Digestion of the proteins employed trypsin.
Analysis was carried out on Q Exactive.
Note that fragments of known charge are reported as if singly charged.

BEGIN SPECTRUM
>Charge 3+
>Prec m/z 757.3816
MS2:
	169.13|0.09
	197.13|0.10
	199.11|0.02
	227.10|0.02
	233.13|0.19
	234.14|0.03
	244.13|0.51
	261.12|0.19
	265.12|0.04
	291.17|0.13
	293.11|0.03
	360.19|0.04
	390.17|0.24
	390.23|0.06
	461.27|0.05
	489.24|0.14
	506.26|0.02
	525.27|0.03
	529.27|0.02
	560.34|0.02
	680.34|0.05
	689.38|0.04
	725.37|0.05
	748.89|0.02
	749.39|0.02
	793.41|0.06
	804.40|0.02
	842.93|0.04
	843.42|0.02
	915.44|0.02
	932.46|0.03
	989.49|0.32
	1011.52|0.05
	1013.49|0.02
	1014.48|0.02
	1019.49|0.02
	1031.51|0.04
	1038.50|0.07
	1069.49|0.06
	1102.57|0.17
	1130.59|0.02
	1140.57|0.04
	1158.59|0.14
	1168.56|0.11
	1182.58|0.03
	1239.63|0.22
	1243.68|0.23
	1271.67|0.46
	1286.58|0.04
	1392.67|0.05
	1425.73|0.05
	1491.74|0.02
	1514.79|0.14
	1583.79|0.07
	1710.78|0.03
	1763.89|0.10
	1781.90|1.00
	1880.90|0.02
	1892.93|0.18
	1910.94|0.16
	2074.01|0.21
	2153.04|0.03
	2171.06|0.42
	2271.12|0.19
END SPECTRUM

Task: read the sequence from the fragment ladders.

For precursor m/z 757.3816 and charge 3+: neutral mass 2269.123 Da.

Series: y; read from: C-terminus; start: water plus a proton (19.018):
y2 234.14: +215.12 = possibly K + S
y3 291.17: +57.03 = G
y4 390.23: +99.06 = V
y5 461.27: +71.04 = A
y6 560.34: +99.07 = V
y7 689.38: +129.04 = E
y8 804.40: +115.02 = D
y9 932.46: +128.06 = Q
y10 989.49: +57.03 = G
y11 1102.57: +113.08 = L/I
y12 1239.63: +137.06 = H
y14 1425.73: +186.10 = possibly S + V
y16 1583.79: +158.06 = possibly A + S, or G + T
y18 1781.90: +198.11 = possibly P + T
y19 1910.94: +129.04 = E
y20 2074.01: +163.07 = Y
y21 2171.06: +97.05 = P
Gap between the last y ion and the whole peptide (MH+): 99.07 = V

b ladder from the N-terminus, baseline proton = 1.007:
b2 197.13: +196.12 = possibly P + V
b3 360.19: +163.06 = Y
b4 489.24: +129.05 = E
b ion 1031.51: +542.27 = a gap that this step does not resolve
b ion 1168.56: +137.05 = H
b ion 1710.78: +542.22 = a gap that this step does not resolve
b ion 1880.90: +170.12 = possibly A + V, or G + L/I

Putting the steps together: VPYE[198.11 Da][158.06 Da][186.10 Da]HLGQDEVAVG[215.12 Da]. This is not a full sequence. L is written for L/I.

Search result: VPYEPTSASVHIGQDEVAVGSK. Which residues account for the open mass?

PT weighs 198.100, for the gap of 198.11.
SA weighs 158.069, for the gap of 158.06.
SV weighs 186.100, for the gap of 186.10.
SK weighs 215.127, for the gap of 215.12.
Calculated mass 2269.123 Da; observed 2269.123 Da.

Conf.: secure
Assigned peaks:
- a2, 169.13
- b2, 197.13
- int PT, 199.11
- int EP, 227.10
- int PY-CO, 233.13
- y2, 234.14
- int VGS, 244.13
- int PY, 261.12
- int YE-CO, 265.12
- y3, 291.17
- int YE, 293.11
- b3, 360.19
- int PYE, 390.17
- y4, 390.23
- y5, 461.27
- b4, 489.24
- y6, 560.34
- y7, 689.38
- y15++, 748.89
- y15++ M+1, 749.39
- y8, 804.40
- y17++, 842.93
- y9-NH3, 915.44
- y9, 932.46
- y10, 989.49
- b10-H2O, 1013.49
- b10, 1031.51
- y11, 1102.57
- a11, 1140.57
- b11, 1168.56
- y12, 1239.63
- y14, 1425.73
- y16, 1583.79
- b16, 1710.78
- y18-H2O, 1763.89
- y18, 1781.90
- b18, 1880.90
- y19-H2O, 1892.93
- y19, 1910.94
- y20, 2074.01
- y21-H2O, 2153.04
- y21, 2171.06